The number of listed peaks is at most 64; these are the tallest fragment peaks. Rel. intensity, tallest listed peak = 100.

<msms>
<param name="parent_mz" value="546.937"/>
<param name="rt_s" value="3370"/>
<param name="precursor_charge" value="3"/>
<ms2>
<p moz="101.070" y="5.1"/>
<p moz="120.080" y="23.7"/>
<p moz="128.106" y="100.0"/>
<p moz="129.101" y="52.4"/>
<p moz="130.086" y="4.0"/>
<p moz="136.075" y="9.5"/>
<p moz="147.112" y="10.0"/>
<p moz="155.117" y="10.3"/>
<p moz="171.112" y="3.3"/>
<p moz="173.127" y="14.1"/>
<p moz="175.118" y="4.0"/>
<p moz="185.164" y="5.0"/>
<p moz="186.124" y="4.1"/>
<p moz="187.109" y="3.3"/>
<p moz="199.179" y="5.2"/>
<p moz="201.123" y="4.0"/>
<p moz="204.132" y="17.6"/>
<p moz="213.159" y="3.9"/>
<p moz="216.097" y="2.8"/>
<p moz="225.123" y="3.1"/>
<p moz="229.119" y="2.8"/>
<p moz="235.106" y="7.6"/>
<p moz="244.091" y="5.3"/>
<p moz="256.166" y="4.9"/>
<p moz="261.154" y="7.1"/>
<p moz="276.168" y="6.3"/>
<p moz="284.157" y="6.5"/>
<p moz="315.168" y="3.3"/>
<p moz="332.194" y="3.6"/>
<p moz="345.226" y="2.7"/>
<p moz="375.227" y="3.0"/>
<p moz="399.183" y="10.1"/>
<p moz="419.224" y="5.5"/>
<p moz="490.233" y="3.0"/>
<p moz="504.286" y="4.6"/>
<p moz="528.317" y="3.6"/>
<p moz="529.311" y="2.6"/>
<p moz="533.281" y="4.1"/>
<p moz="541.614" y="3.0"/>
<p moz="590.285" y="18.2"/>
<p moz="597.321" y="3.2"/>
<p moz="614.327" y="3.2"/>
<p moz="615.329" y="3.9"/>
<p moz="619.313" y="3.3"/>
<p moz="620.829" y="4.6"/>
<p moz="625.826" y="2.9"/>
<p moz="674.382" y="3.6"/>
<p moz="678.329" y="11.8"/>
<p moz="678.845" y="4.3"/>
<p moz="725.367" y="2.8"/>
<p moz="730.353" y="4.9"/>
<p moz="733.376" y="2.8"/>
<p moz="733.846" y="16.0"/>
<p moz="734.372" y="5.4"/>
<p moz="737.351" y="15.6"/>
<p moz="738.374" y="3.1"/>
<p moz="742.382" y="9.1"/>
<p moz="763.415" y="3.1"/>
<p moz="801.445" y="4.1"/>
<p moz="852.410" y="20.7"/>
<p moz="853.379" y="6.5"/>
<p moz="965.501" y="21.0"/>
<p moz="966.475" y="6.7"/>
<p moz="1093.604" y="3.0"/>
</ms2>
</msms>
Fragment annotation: 128.106 a1 | 129.101 y1-H2O | 120.080 imm F | 590.285 y6 | 204.132 y2 | 733.846 y13-NH3++ | 737.351 y7 | 678.329 y12++ | 399.183 b3 | 147.112 y1 | 284.157 b2 | 276.168 internal FK | 419.224 y4 | 244.091 internal QD | 101.070 imm Q | 256.166 a2 | 186.124 y2-H2O | 201.123 internal LD-CO | 130.086 y1-NH3 | 332.194 y3 | 187.109 y2-NH3 | 315.168 y3-NH3 | 216.097 internal SQ | 229.119 internal LD
Match: (ac)-LQDFKLDFGNSQGK
Conf.: 0.99
Theoretical neutral mass: 1637.8049 Da | Cleavages seen: 8 of 13 | Taxon: Homo sapiens | Neutral mass: 1637.789 Da | Stretches of unproven order: L1-Q2, F4-D7, G9-N10

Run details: Sample origin: Homo sapiens. Proteolytic enzyme: trypsin. The peptide ions were fragmented by HCD.